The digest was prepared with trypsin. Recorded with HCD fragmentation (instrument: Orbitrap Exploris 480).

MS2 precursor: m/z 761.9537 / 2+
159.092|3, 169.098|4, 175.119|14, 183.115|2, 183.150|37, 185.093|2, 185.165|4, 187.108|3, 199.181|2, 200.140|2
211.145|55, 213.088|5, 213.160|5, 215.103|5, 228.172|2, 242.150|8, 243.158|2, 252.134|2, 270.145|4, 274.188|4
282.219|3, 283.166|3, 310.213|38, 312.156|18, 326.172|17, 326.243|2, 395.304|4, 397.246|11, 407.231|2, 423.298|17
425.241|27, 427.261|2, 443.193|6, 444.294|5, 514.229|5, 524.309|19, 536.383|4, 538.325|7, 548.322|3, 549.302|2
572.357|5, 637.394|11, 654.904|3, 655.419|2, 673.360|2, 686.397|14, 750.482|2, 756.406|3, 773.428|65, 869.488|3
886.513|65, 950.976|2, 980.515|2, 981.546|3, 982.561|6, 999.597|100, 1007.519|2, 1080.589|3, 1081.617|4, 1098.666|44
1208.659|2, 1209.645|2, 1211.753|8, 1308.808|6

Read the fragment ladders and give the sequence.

Precursor neutral mass is 1521.893 Da (m/z 761.9537, charge state 2+).

The y series is read from the C-terminus and starts from water plus a proton (19.018):
y1 175.119: +156.101 = R
y2 274.188: +99.069 = V
y4 444.294: +170.106 = possibly A + V, or G + L/I (order not shown)
y5 572.357: +128.063 = Q
y6 686.397: +114.040 = N
y7 773.428: +87.031 = S
y8 886.513: +113.085 = L/I
y9 999.597: +113.084 = L/I
y10 1098.666: +99.069 = V
y11 1211.753: +113.087 = L/I
y12 1308.808: +97.055 = P
Spacing between the final y ion and MH+: 214.09 = possibly D + V (order not shown)

b series from the N-terminal end, starting value H+ (1.007):
b2 215.103: +214.096 = possibly D + V (order not shown)
b3 312.156: +97.053 = P
b4 425.241: +113.085 = L/I
b5 524.309: +99.068 = V
b6 637.394: +113.085 = L/I
b7 750.482: +113.088 = L/I

The steps fix {214.096}PLVLLSNQ{170.106}VR, where a mass stands for residues that they leave open. Each L may be isoleucine.

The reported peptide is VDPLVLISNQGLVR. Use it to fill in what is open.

VD accounts for the 214.096 gap (calc. 214.095).
GL accounts for the 170.106 gap (calc. 170.106).
Its calculated mass is 1521.888 Da, and the precursor gives 1521.893.

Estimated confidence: 0.99
Interpreted peaks:
mz,ion
175.119,y1
183.150,internal PL-CO
185.093,internal DP-CO
185.165,internal LV-CO
187.108,a2
211.145,internal PL
213.088,internal DP
213.160,internal LV
215.103,b2
274.188,y2
310.213,internal PLV
312.156,b3
326.172,internal DPL
326.243,internal LVL
397.246,a4
407.231,b4-H2O
423.298,internal PLVL
425.241,b4
444.294,y4
524.309,b5
536.383,internal PLVLI
572.357,y5
637.394,b6
654.904,y12 2+
686.397,y6
750.482,b7
756.406,y7-NH3
773.428,y7
869.488,y8-NH3
886.513,y8
999.597,y9
1098.666,y10
1211.753,y11
1308.808,y12